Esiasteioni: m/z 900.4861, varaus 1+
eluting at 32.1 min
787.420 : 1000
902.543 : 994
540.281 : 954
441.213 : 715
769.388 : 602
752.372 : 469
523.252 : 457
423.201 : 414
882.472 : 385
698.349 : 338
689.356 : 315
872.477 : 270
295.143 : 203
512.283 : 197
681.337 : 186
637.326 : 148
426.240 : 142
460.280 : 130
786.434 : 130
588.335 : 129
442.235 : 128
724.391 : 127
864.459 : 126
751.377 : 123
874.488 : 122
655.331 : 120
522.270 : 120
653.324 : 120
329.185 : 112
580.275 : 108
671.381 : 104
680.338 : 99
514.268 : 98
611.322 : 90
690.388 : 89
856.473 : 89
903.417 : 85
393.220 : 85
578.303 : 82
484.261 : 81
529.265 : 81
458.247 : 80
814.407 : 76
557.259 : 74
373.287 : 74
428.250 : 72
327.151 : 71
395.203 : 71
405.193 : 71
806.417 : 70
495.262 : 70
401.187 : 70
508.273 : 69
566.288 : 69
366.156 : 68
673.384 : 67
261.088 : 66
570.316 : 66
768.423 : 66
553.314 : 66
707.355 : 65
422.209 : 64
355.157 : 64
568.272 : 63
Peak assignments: [(540.281, "b5"), (441.213, "b4"), (769.388, "b8"), (752.372, "b8-17"), (523.252, "b5-17"), (423.201, "b4-18"), (882.472, "p-18"), (698.349, "b7"), (512.283, "a5"), (681.337, "b7-17"), (426.240, "internal-PTQV"), (460.280, "y5"), (786.434, "y8"), (588.335, "y6"), (751.377, "b8-18"), (522.270, "b5-18"), (329.185, "internal-TQV"), (580.275, "b6-17"), (671.381, "y7-18"), (680.338, "b7-18"), (570.316, "y6-18"), (768.423, "y8-18")]
Best hit: NPTQVGTAL (99%)
Mass error: +8.4 ppm; Explained intensity: 51%; Protein: Conserved oligomeric Golgi complex subunit 5 (COG5, Q9UP83); Neutral mass: 899.479 Da; Residues the ladder does not order: P2-T3, G6-T7

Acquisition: This one is from Homo sapiens. Recorded for this sample: material: pancreatic islets; clinical group: non-diabetic donor; treatment: none (untreated); extract: HLA class I-bound peptides (W6/32 immunoprecipitation). Sample preparation did not include digestion with a protease. The instrument was timsTOF SCP.